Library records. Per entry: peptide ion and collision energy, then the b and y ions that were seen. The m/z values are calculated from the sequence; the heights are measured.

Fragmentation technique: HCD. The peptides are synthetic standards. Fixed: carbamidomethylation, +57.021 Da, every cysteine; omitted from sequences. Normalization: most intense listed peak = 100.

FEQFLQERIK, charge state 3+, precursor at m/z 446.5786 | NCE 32
147.113	14	y1
260.197	4	y2
277.118	24	b2
337.203	6	y5++
393.745	24	y6++
405.177	22	b3
416.298	26	y3
467.279	16	y7++
531.309	9	y8++
545.341	46	y4
595.830	15	y9++
673.399	100	y5
786.483	64	y6
933.552	43	y7

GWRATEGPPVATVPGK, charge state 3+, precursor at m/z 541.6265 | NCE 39
147.113	11	y1
204.134	15	y2
244.108	3	b2
301.187	100	y3
379.683	1	b7++
384.734	3	y8++
400.209	6	b3
400.255	7	y4
428.209	12	b8++
433.261	4	y9++
471.246	2	b4
476.735	5	b9++
501.303	3	y5
572.340	11	y6
671.409	5	y7
701.337	17	b6
758.358	74	b7
768.461	14	y8
855.411	6	b8

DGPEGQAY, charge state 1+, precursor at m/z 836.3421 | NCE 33
182.081	66	y1
253.118	51	y2
270.108	100	b3
399.151	80	b4
456.173	65	b5
584.231	62	b6
655.268	69	b7
664.294	97	y6

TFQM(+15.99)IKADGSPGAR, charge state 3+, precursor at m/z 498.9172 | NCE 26
175.119	2	y1
200.619	15	y4++
244.135	1	y5++
249.123	24	b2
303.178	3	y3
377.182	3	b3
383.202	2	b6++
400.230	27	y4
418.720	1	b7++
429.725	9	y9++
476.234	3	b8++
486.267	7	y10++
487.262	4	y5
524.217	4	b4
544.284	12	y6
548.261	2	b10++
559.785	32	y11++
623.814	100	y12++
637.301	3	b5
659.311	7	y7
697.348	20	y13++
730.348	11	y8
858.443	2	y9
971.527	2	y10

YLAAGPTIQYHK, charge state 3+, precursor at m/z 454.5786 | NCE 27
147.113	10	y1
277.155	32	b2
284.172	12	y2
344.692	2	y5++
348.192	5	b3
395.216	2	y6++
443.743	55	y7++
447.235	14	y3
472.253	100	y8++
476.250	3	b5
507.772	43	y9++
543.291	66	y10++
575.294	22	y4
599.833	13	y11++
674.351	1	b7
688.378	17	y5
789.425	16	y6
886.478	16	y7
943.500	24	y8
1014.537	7	y9

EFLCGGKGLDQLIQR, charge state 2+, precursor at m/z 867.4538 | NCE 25
175.119	26	y1
277.118	26	b2
303.178	21	y2
390.202	5	b3
416.262	11	y3
529.346	5	y4
550.233	16	b4
592.841	5	y11++
657.404	100	y5
672.856	74	y12++
729.398	84	y13++
772.431	26	y6
792.371	26	b7
802.932	42	y14++
849.392	16	b8
942.537	95	y8
962.476	11	b9
1070.632	11	y9
1077.503	74	b10
1127.653	16	y10
1184.675	42	y11
1318.646	11	b12
1344.705	21	y12

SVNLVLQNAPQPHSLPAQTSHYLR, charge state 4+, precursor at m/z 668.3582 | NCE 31
175.119	11	y1
187.108	39	b2
288.203	4	y2
294.666	5	y4++
301.151	100	b3
302.159	13	y7+++
338.182	5	y5++
388.706	3	y6++
414.235	50	b4
451.266	9	y3
452.735	3	y7++
470.581	2	y12+++
488.254	2	y8++
502.932	9	y13+++
513.303	13	b5
536.780	26	y9++
577.969	17	y15+++
588.325	9	y4
593.322	4	y10++
601.648	8	y16+++
626.387	2	b6
636.838	5	y11++
639.662	5	y17+++
675.357	11	y5
682.349	5	y18+++
705.368	8	y12++
720.043	8	y19+++
753.894	63	y13++
776.405	16	y6
817.924	2	y14++
866.450	53	y15++
901.968	16	y16++
904.464	7	y7
958.990	34	y17++
975.501	5	y8
1023.019	7	y18++
1072.553	48	y9
1079.561	9	y19++
1129.095	2	y20++
1185.637	8	y10
1272.670	12	y11
1409.728	2	y12
1506.781	9	y13

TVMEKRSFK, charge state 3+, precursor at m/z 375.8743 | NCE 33
147.113	29	y1
201.123	21	b2
294.181	5	y2
333.208	13	y5++
381.213	5	y3
397.730	20	y6++
463.250	100	y7++
512.784	12	y8++
537.314	39	y4
665.409	71	y5
794.452	78	y6
925.492	14	y7